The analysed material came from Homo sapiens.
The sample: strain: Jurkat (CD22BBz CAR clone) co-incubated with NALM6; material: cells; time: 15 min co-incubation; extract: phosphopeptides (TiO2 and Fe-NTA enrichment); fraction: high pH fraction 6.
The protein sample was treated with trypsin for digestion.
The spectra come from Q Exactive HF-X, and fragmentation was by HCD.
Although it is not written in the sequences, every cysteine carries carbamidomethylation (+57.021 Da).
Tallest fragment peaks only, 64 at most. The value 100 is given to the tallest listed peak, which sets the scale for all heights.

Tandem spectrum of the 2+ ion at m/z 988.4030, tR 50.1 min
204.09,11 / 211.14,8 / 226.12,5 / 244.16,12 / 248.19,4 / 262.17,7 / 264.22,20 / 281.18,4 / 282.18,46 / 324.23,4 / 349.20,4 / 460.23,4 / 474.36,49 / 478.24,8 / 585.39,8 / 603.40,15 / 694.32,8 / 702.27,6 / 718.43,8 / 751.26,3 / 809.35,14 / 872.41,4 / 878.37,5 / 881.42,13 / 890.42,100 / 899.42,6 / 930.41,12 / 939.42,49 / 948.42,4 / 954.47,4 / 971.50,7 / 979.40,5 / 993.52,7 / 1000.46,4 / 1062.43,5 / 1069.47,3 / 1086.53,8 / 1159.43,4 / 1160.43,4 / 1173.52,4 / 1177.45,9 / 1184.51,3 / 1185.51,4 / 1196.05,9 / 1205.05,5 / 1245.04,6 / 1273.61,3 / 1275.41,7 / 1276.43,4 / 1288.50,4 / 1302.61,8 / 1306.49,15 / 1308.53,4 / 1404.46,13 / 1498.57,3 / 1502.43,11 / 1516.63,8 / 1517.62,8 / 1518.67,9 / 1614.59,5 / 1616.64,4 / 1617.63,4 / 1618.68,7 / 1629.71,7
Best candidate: K(+4.03)ESESEDS(+79.97)S(+79.97)DDEPLIK(+4.03)
Est. probability: 99%
Other contenders: -
Mods: a SILAC label on K1, phosphorylation on S8, phosphorylation on S9 and a SILAC label on K16
Formula: C73H112[2H]8N18O41P2
Error: +4.0 ppm
Matched intensity: 45%
Bonds covered: 10 of 15
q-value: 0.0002
Protein: Protein DEK (DEK, P35659)
Position in protein: 299-314
Measured neutral mass: 1974.791 Da
Order not shown by the fragments: K1-E2, S5-E6, S9-D10, P13-L14, I15-K16
Explained peaks: 474.36 (y4), 939.42 (parent-98^2), 264.22 (y2), 603.40 (y5), 809.35 (b7), 1404.46 (b12-98), 244.16 (b2-18), 1502.43 (b12), 718.43 (y6), 211.14 (internal-PL), 478.24 (b4), 585.39 (y5-18), 694.32 (b6), 1275.41 (b11-98), 262.17 (b2), 1614.59 (b14-98), 979.40 (parent-18^2), 878.37 (b8-98), 460.23 (b4-18), 1617.63 (y14-98 13C), 1185.51 (y10-98 13C), 1616.64 (y14-98), 324.23 (internal-PLI), 1000.46 (y8), 349.20 (b3), 1184.51 (y10-98), 1498.57 (y12), 1069.47 (y9-98), 751.26 (b13-98^2)